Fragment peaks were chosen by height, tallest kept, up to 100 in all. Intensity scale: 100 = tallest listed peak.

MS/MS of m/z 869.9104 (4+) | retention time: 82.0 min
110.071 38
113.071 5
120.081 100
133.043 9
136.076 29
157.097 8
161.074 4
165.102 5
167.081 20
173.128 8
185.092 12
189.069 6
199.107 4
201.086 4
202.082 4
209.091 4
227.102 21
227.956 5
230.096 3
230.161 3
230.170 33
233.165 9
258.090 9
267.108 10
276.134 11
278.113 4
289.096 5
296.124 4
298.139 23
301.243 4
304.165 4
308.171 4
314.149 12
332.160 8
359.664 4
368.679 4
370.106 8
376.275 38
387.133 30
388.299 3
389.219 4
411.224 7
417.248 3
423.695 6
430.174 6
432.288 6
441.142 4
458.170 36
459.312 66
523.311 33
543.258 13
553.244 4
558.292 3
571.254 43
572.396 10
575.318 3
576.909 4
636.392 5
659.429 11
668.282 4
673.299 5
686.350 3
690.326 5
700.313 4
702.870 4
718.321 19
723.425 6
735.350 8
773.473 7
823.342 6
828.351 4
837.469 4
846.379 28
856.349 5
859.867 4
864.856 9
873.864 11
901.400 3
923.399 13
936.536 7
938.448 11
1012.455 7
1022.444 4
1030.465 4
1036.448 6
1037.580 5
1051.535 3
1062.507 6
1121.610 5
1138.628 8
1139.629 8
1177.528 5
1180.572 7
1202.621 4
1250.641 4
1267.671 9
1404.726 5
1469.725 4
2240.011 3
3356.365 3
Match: C(cam)PEALFQPSFLGMEAC(cam)GIHETTYNSIM(ox)K(tmt) (99%)
PTMs: carbamidomethylation on C1, carbamidomethylation on C16, oxidation on M27 and a TMT 6/10/11-plex tag on K28
Elemental formula: C149[13C]4H235N36[15N]O47S4
Calculated monoisotopic mass: 3475.6123 Da
Intensity explained: 79%
Protein's organism: Drosophila melanogaster
Precursor neutral mass: 3475.612 Da
Explained peaks: {"376.275": "y1", "523.311": "y2", "636.392": "y3", "723.425": "y4", "837.469": "y5", "1202.621": "y8", "258.090": "b2", "387.133": "b3", "458.170": "b4", "571.254": "b5", "718.321": "b6", "846.379": "b7", "1030.465": "b9", "1177.528": "b10", "459.312": "y2-CH4SO", "572.396": "y3-CH4SO", "659.429": "y4-CH4SO", "773.473": "y5-CH4SO", "936.536": "y6-CH4SO", "1037.580": "y7-CH4SO", "1138.628": "y8-CH4SO", "1267.671": "y9-CH4SO", "1404.726": "y10-CH4SO", "553.244": "b5-H2O", "700.313": "b6-H2O", "1012.455": "b9-H2O", "133.043": "a1", "230.096": "a2", "430.174": "a4", "543.258": "a5", "690.326": "a6", "157.097": "int. PS-CO", "161.074": "int. GM-CO", "167.081": "int. PS-H2O", "185.092": "int. PS", "189.069": "int. GM", "199.107": "int. PE-CO", "201.086": "int. EA", "202.082": "int. NS", "209.091": "int. PE-H2O", "227.102": "int. PE", "267.108": "int. HE", "276.134": "int. FQ", "278.113": "int. YN", "289.096": "int. AC(cam)G", "298.139": "int. PEA", "308.171": "int. GIH", "314.149": "int. PSF-H2O", "332.160": "int. PSF", "389.219": "int. LFQ", "411.224": "int. PEAL", "558.292": "int. PEALF", "686.350": "int. PEALFQ", "110.071": "H immonium", "120.081": "F immonium", "136.076": "Y immonium", "230.170": "whole tag", "1139.629": "y8-CH4SO 13C"}

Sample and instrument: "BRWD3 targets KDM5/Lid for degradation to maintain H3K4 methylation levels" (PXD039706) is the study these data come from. The specimen is from Drosophila melanogaster. The sample: material: embryos; time: 18-24 h after egg laying; extract: anti-HA immunoprecipitation; mixed conditions: BRWD3-HA IP and Oregon-R control IP, 3 replicates each. Protease used: trypsin. Mass spectrometer Orbitrap Fusion, fragmentation HCD.